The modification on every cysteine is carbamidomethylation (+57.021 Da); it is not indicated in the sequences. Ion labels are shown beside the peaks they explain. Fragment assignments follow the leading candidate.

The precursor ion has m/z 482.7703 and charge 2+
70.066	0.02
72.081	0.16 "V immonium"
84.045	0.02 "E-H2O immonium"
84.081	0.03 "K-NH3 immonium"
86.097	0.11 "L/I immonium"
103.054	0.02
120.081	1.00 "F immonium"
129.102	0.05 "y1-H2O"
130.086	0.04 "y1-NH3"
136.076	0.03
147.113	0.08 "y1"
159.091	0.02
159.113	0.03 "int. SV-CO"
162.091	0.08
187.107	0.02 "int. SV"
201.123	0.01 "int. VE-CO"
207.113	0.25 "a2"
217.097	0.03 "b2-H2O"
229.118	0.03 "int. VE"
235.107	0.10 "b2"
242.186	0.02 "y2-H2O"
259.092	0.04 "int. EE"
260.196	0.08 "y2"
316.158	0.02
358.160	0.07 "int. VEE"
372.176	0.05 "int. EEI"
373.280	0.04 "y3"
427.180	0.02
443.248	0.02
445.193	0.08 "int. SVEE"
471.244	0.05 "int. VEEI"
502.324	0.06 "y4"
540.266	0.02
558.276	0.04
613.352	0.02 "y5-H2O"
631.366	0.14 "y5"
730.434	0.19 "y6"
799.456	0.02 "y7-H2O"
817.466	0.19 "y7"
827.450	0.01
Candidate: FSVEEIIK [secure, 99%]
Monoisotopic mass: 963.5277 Da; Precursor mass error: -1.7 ppm; Bonds covered: 7 of 7; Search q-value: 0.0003; Source protein: Quinolinate synthase (nadA, D8DXP7); Residues: 188-195; Neutral mass: 963.526 Da; Residues whose order the peaks leave open: none

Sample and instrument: Derived from Segatella baroniae B14. Proteolytic enzyme: trypsin. The spectra come from Q Exactive HF, and fragmentation was by HCD.